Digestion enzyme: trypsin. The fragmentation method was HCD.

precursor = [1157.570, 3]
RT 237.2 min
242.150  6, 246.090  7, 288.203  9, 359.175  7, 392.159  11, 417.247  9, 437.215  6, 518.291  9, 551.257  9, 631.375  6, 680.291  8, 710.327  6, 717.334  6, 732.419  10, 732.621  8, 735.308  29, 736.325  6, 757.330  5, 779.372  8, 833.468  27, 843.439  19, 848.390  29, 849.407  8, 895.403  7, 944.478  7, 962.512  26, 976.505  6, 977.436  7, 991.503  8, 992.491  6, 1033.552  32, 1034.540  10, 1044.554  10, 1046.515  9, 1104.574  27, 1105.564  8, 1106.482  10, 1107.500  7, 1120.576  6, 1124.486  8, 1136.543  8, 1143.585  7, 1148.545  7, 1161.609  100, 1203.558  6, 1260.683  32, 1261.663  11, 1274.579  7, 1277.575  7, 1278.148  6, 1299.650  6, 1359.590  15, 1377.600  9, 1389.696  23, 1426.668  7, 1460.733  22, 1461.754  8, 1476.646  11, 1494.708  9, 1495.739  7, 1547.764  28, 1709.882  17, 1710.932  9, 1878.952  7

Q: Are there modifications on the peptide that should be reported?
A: Yes. Mods: acetylation on the N-terminus.

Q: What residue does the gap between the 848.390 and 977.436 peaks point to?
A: The residue mass of glutamate (E) is 129.043, which matches the gap of 129.046.

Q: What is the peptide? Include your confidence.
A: [Acetyl]-YWSQQIEESTTVVTTQSAEVGAAETTLTELR
Probability: 99%

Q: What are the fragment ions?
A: y11 at 1161.609, y9 at 1033.552, y12 at 1260.683, b5 at 735.308, b6 at 848.390, y15 at 1547.764, y10 at 1104.574, y7 at 833.468, y8 at 962.512, y13 at 1389.696, y14 at 1460.733, b2 at 392.159, b12-18 at 1476.646, b8 at 1106.482, y6 at 732.419, y3 at 417.247, y4 at 518.291, y2 at 288.203, b11-18 at 1377.600, y11-18 at 1143.585, b7 at 977.436, internal-QI at 242.150, y5 at 631.375

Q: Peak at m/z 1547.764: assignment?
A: m/z 1547.764: y15, the last 15 residues (SAEVGAAETTLTELR), charge 1+.

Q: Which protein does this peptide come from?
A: Keratin, type I cytoskeletal 18 (KRT18, P05783), residues 270 to 300.

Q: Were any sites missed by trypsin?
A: None.

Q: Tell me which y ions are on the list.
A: y2, y3, y4, y5, y6, y7, y8, y9, y10, y11, y12, y13, y14 and y15.